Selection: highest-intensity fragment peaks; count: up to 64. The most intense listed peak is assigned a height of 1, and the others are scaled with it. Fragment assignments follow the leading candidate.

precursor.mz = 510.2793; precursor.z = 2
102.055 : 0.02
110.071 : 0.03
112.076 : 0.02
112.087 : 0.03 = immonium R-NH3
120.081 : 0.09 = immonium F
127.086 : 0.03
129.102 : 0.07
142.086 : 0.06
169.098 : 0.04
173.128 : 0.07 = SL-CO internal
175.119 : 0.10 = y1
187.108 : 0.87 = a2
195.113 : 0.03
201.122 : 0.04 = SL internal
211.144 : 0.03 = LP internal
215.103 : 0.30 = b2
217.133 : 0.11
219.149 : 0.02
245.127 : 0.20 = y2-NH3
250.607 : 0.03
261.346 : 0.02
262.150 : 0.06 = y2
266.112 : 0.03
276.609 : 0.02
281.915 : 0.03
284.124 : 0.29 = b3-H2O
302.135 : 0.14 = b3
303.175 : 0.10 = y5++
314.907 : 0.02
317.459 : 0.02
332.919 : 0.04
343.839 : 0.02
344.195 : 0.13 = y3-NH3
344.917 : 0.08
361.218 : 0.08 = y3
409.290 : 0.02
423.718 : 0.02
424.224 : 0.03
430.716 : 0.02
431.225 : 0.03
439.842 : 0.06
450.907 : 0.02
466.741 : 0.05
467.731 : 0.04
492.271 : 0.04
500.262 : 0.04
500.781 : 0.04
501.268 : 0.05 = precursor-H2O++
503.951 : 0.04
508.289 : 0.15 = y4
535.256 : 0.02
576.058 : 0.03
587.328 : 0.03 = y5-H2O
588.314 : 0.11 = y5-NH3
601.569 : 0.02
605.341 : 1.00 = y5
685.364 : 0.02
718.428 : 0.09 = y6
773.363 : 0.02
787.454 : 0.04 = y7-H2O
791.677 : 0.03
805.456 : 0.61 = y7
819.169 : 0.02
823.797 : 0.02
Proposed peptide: DVSLPFVSR
P(correct): 0.99
PTMs: none
Molecular formula: C46H74N12O14
Monoisotopic mass: 1018.5447 Da
Precursor error: -0.7 ppm
Intensity explained: 77%
Bonds covered: 7 of 8
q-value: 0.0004
Neutral mass: 1018.544 Da

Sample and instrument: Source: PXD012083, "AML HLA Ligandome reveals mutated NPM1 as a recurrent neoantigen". The biological material was derived from Homo sapiens. Conditions of this sample: material: peripheral blood mononuclear cells; clinical group: acute myeloid leukemia; extract: HLA-bound peptides (immunoprecipitation). Enzyme field: none; sample not digested. Spectra were acquired by HCD fragmentation.